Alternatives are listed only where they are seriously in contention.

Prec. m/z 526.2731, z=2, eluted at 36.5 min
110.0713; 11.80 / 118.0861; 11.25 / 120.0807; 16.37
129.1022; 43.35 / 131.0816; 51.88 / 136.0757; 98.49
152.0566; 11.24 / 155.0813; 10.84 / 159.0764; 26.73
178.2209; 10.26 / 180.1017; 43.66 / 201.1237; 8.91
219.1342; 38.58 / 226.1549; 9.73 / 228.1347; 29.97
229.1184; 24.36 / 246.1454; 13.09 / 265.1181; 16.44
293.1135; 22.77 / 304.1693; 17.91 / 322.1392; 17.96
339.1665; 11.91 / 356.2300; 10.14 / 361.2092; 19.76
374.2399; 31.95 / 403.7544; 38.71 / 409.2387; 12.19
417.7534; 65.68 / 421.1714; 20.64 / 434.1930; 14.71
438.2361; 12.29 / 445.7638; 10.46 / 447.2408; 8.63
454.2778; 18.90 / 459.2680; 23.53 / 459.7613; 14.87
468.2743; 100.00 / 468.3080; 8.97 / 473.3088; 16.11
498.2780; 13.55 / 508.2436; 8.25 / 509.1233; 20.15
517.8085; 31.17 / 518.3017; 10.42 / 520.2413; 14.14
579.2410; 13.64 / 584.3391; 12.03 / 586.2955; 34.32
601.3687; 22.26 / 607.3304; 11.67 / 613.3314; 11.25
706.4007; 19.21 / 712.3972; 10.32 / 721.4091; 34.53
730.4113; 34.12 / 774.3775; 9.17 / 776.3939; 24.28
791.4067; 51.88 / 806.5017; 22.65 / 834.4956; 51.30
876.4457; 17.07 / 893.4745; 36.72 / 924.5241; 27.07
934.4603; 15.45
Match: SAYEQVKQV
Confidence: 0.99
Modifications: none; Chemical formula: C46H74N12O16; Error: -2.8 ppm; Matched intensity: 36%; Backbone bonds with an ion: 7 of 8; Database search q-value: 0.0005; Protein: Serologically defined colon cancer antigen 8 (SDCCAG8, Q86SQ7); Protein's organism: Homo sapiens; Measured neutral mass: 1050.532 Da
Annotated peaks:
  118.0861 y1
  131.0816 a2
  136.0757 Y immonium
  159.0764 b2
  228.1347 y2-H2O
  229.1184 y2-NH3
  246.1454 y2
  322.1392 b3
  356.2300 y3-H2O
  374.2399 y3
  421.1714 int(YEQ)
  438.2361 y7-H2O^2
  447.2408 y7^2
  473.3088 y4
  520.2413 int(YEQV)
  579.2410 b5
  584.3391 y5-NH3
  601.3687 y5
  712.3972 y6-H2O
  730.4113 y6
  876.4457 y7-NH3
  893.4745 y7
  934.4603 b8

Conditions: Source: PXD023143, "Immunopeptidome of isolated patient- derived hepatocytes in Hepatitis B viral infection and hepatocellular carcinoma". Sample from Homo sapiens. Sample conditions: extract: HLA-I bound peptides (immunoprecipitation). Undigested sample; no protease applied. For these measurements the instrument was Orbitrap Fusion Lumos and fragmentation was done by HCD.